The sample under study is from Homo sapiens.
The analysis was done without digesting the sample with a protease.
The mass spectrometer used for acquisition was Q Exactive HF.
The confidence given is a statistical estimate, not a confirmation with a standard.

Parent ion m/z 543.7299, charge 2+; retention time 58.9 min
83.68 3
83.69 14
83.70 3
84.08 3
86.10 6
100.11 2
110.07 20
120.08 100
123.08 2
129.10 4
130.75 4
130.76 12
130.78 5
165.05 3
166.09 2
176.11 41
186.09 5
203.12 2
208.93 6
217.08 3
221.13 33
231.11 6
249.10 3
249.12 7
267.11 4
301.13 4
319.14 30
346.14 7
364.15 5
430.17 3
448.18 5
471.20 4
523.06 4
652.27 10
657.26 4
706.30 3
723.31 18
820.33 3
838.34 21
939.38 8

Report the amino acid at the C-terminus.
That is tyrosine (Y).

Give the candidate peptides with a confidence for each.
- FTDAGFEHY 99%

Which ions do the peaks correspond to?
110.07 [imm H]; 120.08 [imm F]; 217.08 [int(TD)]; 221.13 [a2]; 231.11 [b2-H2O]; 249.10 [int(EH-H2O)]; 249.12 [b2]; 267.11 [int(EH)]; 301.13 [y2-H2O]; 319.14 [y2]; 346.14 [b3-H2O]; 364.15 [b3]; 430.17 [y3-H2O]; 448.18 [y3]; 471.20 [int(GFEH)]; 652.27 [y5]; 723.31 [y6]; 820.33 [y7-H2O]; 838.34 [y7]; 939.38 [y8]

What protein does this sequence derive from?
Dual specificity protein phosphatase CDC14A (CDC14A, Q9UNH5), residues 237 to 245.

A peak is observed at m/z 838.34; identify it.
m/z 838.34, ion y7, the last 7 residues (DAGFEHY), charge 1+.